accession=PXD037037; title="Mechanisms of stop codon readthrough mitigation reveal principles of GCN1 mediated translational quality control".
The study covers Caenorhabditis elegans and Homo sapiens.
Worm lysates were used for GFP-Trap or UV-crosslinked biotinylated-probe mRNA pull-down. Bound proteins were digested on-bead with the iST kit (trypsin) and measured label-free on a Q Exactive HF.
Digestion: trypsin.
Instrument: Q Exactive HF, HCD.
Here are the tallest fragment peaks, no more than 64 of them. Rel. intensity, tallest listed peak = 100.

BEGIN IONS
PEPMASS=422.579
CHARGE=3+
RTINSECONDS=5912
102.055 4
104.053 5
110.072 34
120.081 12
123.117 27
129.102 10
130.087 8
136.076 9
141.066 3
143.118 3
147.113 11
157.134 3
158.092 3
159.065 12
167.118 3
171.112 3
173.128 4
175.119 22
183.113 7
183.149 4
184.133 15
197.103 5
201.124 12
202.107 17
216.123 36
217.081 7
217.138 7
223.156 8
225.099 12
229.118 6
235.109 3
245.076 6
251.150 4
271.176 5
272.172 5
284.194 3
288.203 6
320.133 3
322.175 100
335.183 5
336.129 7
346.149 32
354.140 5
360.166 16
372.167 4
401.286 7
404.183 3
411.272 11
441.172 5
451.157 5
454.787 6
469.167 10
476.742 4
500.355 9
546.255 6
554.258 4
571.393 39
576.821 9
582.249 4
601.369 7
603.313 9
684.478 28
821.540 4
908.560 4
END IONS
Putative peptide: LDESHIAVILR
Probability correct: 0.99
Mods: none | Monoisotopic mass: 1264.7139 Da | Backbone bonds with an ion: 10 of 10 | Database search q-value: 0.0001 | Protein match: Germinal center kinase 1 (gck-1, H2L099) | Location: 126-136
Annotated peaks: {"175.119": "y1+", "288.203": "y2+", "401.286": "y3+", "500.355": "y4+", "571.393": "y5+", "684.478": "y6+", "821.540": "y7+", "411.272": "y7++", "908.560": "y8+", "454.787": "y8++", "576.821": "y10++", "229.118": "b2+", "582.249": "b5+", "158.092": "y1-NH3+", "271.176": "y2-NH3+", "201.124": "a2+", "554.258": "a5+", "284.194": "internal IAV", "336.129": "internal ESH-H2O", "354.140": "internal ESH", "469.167": "internal DESH", "102.055": "immonium E", "110.072": "immonium H"}